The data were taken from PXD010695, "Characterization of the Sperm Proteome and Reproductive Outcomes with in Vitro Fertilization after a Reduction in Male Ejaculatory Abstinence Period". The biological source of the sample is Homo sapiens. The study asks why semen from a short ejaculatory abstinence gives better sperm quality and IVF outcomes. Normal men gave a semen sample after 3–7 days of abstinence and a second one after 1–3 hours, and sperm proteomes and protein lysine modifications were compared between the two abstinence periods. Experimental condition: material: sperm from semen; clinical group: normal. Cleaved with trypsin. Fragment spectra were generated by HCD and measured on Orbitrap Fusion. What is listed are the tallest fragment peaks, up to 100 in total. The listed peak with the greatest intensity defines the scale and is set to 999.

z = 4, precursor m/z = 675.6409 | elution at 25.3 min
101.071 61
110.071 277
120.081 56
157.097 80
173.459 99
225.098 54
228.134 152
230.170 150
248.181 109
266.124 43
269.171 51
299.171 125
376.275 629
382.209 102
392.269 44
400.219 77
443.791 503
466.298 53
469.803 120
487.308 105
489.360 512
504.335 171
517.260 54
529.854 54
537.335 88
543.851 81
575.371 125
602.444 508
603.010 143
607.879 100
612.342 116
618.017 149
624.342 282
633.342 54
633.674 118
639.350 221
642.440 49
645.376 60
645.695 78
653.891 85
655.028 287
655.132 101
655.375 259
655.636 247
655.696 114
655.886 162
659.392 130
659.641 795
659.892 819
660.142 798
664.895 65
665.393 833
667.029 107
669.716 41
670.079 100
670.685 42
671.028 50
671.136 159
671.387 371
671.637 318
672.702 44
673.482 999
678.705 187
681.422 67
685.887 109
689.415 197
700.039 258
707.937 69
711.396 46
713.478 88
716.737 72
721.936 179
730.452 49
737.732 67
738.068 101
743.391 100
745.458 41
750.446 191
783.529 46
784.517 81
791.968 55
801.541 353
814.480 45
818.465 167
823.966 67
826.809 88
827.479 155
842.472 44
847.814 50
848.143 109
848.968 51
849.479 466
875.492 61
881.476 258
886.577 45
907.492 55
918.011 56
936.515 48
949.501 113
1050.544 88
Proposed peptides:
- [TMT6plex]-AK[TMT6plex]LDSLQDIGM[Oxidation]DHQALLK[TMT6plex] (confidence 99%)
PTMs: a TMT 6/10/11-plex tag on the N-terminus, a TMT 6/10/11-plex tag on K2, oxidation on M11 and a TMT 6/10/11-plex tag on K18 | Monoisotopic mass: 2698.5296 Da | Mass error: +1.8 ppm | Intensity explained: 60% | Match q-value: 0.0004 | Protein: Nucleobindin-2 (NUCB2, P80303) | Position in protein: 120-137 | Order not shown by the fragments: A1-D4
Peak identities: 101.071 imm. Q, 110.071 imm. H, 230.170 whole tag, 266.124 int(HQ), 376.275 y1+, 443.791 b4++, 469.803 y6++, 487.308 b5++, 489.360 y2+, 543.851 b6++, 602.444 y3+, 607.879 b7++, 633.674 b13+++, 653.891 y10-CH4SO++, 659.641 p-CH4SO++++, 659.892 p-CH4SO++++ 13C, 660.142 p-CH4SO++++ 13C2, 665.393 b8++, 671.136 p-H2O++++, 671.387 p-NH3++++, 671.637 p-NH3++++ 13C, 673.482 y4+, 685.887 y10++, 700.039 b15+++, 721.936 b9++, 737.732 b16+++, 738.068 b16+++ 13C, 750.446 b10++, 784.517 y5-NH3+, 801.541 y5+, 823.966 b11++, 875.492 y14-CH4SO++, 881.476 b12++, 886.577 b4+, 907.492 y14++